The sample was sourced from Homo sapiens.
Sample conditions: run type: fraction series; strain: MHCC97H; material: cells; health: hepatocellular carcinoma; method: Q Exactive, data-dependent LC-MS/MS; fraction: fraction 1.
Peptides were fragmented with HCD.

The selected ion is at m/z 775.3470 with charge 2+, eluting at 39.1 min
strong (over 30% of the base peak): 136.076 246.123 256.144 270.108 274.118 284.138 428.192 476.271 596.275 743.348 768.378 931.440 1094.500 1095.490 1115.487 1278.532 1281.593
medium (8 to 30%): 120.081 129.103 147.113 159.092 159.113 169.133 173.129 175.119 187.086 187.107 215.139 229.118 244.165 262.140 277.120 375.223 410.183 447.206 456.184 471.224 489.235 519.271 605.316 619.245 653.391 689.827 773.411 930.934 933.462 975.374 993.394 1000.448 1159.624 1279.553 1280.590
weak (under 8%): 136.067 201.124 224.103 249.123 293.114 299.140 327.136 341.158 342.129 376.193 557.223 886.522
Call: DGPWYYYETIDK
Conf.: 0.99
Other possibilities: none in contention
Mods: none | Calculated monoisotopic mass: 1548.6773 Da | Intensity explained: 41% | Protein match: NADH dehydrogenase [ubiquinone] 1 beta subcomplex subunit 5, mitochondrial (NDUFB5, O43674) | Measured neutral mass: 1548.679 Da | Residues the ladder does not order: D1-P3
Peak assignments: y(1)-H2O (129.103) | imm Y (136.076) | y(1) (147.113) | imm W (159.092) | y(2) (262.140) | b(3) (270.108) | internal GPW (341.158) | y(3) (375.223) | a(4) (428.192) | b(4) (456.184) | y(4) (476.271) | internal YYET (557.223) | y(5) (605.316) | b(5) (619.245) | y(6) (768.378) | y(7) (931.440) | y(8) (1094.500) | y(9) (1280.590)